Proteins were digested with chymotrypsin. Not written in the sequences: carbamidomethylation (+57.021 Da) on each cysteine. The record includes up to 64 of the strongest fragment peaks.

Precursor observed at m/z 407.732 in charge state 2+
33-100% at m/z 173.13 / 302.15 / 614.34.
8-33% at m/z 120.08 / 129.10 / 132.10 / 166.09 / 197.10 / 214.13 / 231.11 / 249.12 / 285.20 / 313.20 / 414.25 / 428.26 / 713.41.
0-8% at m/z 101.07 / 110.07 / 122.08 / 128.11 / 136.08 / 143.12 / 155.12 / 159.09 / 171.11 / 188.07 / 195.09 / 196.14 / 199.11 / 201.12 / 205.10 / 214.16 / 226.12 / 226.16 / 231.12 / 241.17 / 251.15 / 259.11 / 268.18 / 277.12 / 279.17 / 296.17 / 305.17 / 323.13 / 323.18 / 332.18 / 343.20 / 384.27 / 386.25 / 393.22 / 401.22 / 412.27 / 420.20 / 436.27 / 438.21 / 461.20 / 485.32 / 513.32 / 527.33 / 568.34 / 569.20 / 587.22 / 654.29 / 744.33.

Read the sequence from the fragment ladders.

Neutral precursor mass: 813.449 Da, from m/z 407.732 at charge 2+.

y-ion series, C-terminus onward, starting at 19.018 (water plus a proton):
y1 205.10: +186.08 = W
y2 302.15: +97.05 = P
y3 401.22: +99.07 = V
y5 614.34: +213.12 = tentatively G + R, or N + V, order unknown
y6 713.41: +99.07 = V
Last y ion to MH+: 101.05 = T

b fragments, read from the N-terminus, starting with one proton (1.007):
b2 201.12: +200.11 = tentatively L/I + S, or T + V, order unknown
b4 414.25: +213.13 = tentatively G + R, or N + V, order unknown
b5 513.32: +99.07 = V
(MH+ - H2O) less the final b ion: 283.13 = tentatively P + W, order unknown

Combined: TV(213.13 Da)VPW. These steps give only the mass of each gap.

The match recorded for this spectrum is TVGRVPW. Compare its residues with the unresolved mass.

213.13 = GR (calculated 213.123)
Whole peptide: calculated 813.450 Da, measured 813.449.

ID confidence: firm, 99%
Peaks accounted for: 159.09 (imm. W) | 173.13 (a2) | 201.12 (b2) | 205.10 (y1) | 214.13 (internal-GR) | 302.15 (y2) | 313.20 (internal-VGR) | 386.25 (a4) | 401.22 (y3) | 412.27 (internal-VGRV) | 414.25 (b4) | 485.32 (a5) | 513.32 (b5) | 614.34 (y5) | 713.41 (y6)